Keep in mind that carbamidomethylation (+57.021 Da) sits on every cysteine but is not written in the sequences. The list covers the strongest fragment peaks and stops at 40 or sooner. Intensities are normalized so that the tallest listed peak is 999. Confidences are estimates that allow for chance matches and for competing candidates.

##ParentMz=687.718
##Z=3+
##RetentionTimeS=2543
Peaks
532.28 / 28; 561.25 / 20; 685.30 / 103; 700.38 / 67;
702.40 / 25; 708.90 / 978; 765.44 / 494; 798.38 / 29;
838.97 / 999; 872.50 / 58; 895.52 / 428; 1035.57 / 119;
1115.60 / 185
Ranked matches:
#1 GDVLFLPQRPYMVLGSLR (confidence 0.90)
Calculated mass: 2060.1241 Da; Backbone bonds with an ion: 5 of 17; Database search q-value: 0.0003; Precursor neutral mass: 2060.132 Da
Ion assignments:
838.97 → y14^2
708.90 → y12^2
765.44 → y13^2
895.52 → y15^2
1035.57 → y9
700.38 → y12-NH3^2
532.28 → b5

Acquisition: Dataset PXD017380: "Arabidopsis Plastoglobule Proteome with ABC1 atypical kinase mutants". Species of origin: Arabidopsis thaliana. Recorded for this sample: strain: Col-0; time: 2.5 weeks growth; medium: soil, 16 hour photoperiod. Enzyme used for proteolysis: trypsin. The data come from Q Exactive.